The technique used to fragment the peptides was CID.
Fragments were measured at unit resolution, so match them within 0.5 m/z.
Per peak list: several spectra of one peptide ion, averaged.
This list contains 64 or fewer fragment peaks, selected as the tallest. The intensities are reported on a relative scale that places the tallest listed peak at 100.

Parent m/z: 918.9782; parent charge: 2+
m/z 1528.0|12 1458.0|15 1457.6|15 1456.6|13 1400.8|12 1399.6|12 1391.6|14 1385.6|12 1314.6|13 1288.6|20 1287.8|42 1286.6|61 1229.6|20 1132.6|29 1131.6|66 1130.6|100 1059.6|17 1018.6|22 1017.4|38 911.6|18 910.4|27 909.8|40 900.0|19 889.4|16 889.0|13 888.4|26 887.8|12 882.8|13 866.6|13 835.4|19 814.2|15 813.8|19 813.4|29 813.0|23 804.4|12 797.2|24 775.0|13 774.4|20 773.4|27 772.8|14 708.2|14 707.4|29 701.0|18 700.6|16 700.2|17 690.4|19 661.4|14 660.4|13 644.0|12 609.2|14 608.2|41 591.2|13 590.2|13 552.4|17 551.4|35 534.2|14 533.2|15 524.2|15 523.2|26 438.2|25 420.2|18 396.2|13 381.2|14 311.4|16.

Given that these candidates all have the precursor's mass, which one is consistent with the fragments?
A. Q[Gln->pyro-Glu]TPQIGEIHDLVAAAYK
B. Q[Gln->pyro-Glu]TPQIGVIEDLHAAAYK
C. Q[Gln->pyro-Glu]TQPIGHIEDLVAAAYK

Q[Gln->pyro-Glu]TPQIGVIEDLHAAAYK (B).

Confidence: almost certain, 99%
Identified fragments: 381.2: y3 | 523.2: y5 | 660.4: y6 | 773.4: y7 | 888.4: y8 | 1017.4: y9 | 1130.6: y10 | 1229.6: y11 | 1286.6: y12 | 644.0: y12 2+ | 1399.6: y13 | 700.6: y13 2+ | 813.0: y15 2+ | 438.2: b4 | 551.4: b5 | 608.2: b6 | 707.4: b7 | 1314.6: b12 | 1385.6: b13 | 1456.6: b14 | 420.2: b4-H2O | 533.2: b5-H2O | 590.2: b6-H2O | 591.2: b6-NH3 | 909.8: parent-H2O 2+ | 552.4: b5 isotope | 609.2: b6 isotope | 1018.6: y9 isotope | 1131.6: y10 isotope